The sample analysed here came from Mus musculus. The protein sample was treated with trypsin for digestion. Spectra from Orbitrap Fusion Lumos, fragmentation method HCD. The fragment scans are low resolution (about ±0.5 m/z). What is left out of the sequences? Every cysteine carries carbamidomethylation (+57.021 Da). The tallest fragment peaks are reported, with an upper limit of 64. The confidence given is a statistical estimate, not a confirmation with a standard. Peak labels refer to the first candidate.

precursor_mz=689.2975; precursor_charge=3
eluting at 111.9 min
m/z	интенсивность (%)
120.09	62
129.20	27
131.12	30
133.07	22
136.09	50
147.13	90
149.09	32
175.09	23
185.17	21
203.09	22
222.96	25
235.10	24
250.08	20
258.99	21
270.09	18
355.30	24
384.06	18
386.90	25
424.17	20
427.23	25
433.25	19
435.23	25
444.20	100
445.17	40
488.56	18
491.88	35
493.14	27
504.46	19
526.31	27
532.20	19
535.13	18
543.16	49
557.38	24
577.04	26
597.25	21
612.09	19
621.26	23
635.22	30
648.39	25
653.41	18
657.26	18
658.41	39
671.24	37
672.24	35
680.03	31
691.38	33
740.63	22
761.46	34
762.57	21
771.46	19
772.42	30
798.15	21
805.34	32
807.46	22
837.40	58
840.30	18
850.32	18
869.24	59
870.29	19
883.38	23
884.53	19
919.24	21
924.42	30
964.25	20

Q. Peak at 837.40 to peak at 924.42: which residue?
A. Delta = 87.02; match: serine (S) (residue mass 87.03).

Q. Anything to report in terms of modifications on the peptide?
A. Yes, namely oxidation on M2.

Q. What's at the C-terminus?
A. Arginine [R].

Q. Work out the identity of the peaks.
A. 175.09 y1 +R, 444.20 y4 +PGD, 837.40 y7 +FFV, 924.42 y8 +S, 635.22 b5, 869.24 b7 +YA, 491.88 b8++ +L, 680.03 b11-H2O++, 543.16 y5 or y9++, 120.09 F immonium, 136.09 Y immonium, 445.17 y4 isotope, 870.29 b7 isotope

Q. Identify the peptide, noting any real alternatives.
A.
1) TM[Oxidation]PCEYALCSFFVPGDR: 99%

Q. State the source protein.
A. WD repeat-containing protein 3 (Wdr3, Q8BHB4), residues 450 to 466.

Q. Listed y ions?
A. y1, y4, y7 and y8.

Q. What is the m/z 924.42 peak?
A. m/z 924.42 = y8; the last 8 residues (SFFVPGDR), charge 1+.